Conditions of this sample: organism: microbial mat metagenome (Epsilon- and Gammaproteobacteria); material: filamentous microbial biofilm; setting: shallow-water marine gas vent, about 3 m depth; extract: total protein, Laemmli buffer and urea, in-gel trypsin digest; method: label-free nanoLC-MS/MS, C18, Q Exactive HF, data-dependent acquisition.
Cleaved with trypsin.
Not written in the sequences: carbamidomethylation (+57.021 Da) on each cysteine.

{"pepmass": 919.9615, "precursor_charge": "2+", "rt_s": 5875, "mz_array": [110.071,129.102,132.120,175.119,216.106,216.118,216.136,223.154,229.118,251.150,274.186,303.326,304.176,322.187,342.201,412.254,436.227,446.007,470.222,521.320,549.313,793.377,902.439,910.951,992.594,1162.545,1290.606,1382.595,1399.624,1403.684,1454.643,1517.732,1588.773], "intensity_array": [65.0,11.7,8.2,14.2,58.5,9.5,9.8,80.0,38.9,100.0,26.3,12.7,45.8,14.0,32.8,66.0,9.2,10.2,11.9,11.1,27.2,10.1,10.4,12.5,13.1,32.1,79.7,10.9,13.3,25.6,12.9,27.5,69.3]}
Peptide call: HLANLGAGADCVSIGEVR
Assignment confidence: 90%
Calculated monoisotopic mass: 1837.9105 Da | Precursor mass error: -1.1 ppm | Bonds covered: 7 of 17 | Order taken from the database: H1-L2, G6-A7, G8-E16
Matched peaks: 251.150 is b2 | 223.154 is a2 | 1290.606 is y13 | 1588.773 is y16 | 412.254 is int LANL | 110.071 is Imm-H | 304.176 is b3-H2O | 229.118 is int EV | 1162.545 is y11 | 1517.732 is y15 | 549.313 is b5 | 274.186 is y2 | 1403.684 is y14 | 175.119 is y1 | 322.187 is b3 | 910.951 is precursor-H2O++ | 521.320 is a5 | 902.439 is b10-H2O | 436.227 is b4